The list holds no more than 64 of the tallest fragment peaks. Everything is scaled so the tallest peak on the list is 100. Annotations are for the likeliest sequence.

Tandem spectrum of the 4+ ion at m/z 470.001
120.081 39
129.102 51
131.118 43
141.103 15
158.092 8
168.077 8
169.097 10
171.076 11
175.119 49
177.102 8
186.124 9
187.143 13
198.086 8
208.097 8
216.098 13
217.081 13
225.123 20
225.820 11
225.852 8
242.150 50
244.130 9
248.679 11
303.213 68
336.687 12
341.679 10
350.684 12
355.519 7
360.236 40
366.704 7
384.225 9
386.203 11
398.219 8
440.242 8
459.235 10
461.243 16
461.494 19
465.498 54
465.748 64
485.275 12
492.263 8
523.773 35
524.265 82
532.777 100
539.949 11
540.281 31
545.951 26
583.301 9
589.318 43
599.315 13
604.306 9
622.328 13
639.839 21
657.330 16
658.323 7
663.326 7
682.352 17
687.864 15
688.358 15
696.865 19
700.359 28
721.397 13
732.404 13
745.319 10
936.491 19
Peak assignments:
- y1, 175.119
- y2, 360.236
- y4, 604.306
- y5, 732.404
- y5++, 366.704
- y6++, 440.242
- y7, 936.491
- y8++, 532.777
- y8+++, 355.519
- y9++, 589.318
- y10++, 639.839
- y11++, 696.865
- y14+++, 545.951
- b2, 242.150
- b4, 386.203
- b5, 485.275
- b6, 599.315
- b7, 700.359
- y1-NH3, 158.092
- y8-H2O++, 523.773
- y8-NH3++, 524.265
- y11-H2O++, 687.864
- y11-NH3++, 688.358
- b2-NH3, 225.123
- b7-H2O, 682.352
- parent-H2O++++, 465.498
- parent-NH3++++, 465.748
- internal QS-H2O, 198.086
- internal QS, 216.098
- internal SGV, 244.130
- immonium F, 120.081
Peptide: LQSGVNTLQGFKEDK[+57.0215]R (tentative, 50%); LQSGVNTLQGFKE[+57.0215]DKR (doubtful, 10%); LQSGVNTLQGFKED[+57.0215]KR (doubtful, 10%)
These differ only in where the modification sits.
Measured neutral mass: 1875.975 Da

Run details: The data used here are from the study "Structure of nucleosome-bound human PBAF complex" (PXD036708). Material from Homo sapiens was analysed. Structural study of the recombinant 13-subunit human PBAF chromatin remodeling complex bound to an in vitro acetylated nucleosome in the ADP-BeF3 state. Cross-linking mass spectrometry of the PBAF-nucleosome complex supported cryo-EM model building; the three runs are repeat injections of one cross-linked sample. PBAF (expressed in Expi293F cells) mixed 1:1 with acetylated nucleosome plus ADP-BeF3, cross-linked with DSS, acetone precipitated, reduced, alkylated, trypsin digested, C18 desalted; EASY-nLC, Q Exactive DDA, pLink2 analysis. Conditions of this sample: strain: Expi293F; material: purified recombinant PBAF complex bound to acetylated nucleosome; treatment: DSS cross-linking with ADP-BeF3. Proteolysis was carried out with trypsin. These are HCD spectra acquired on Q Exactive.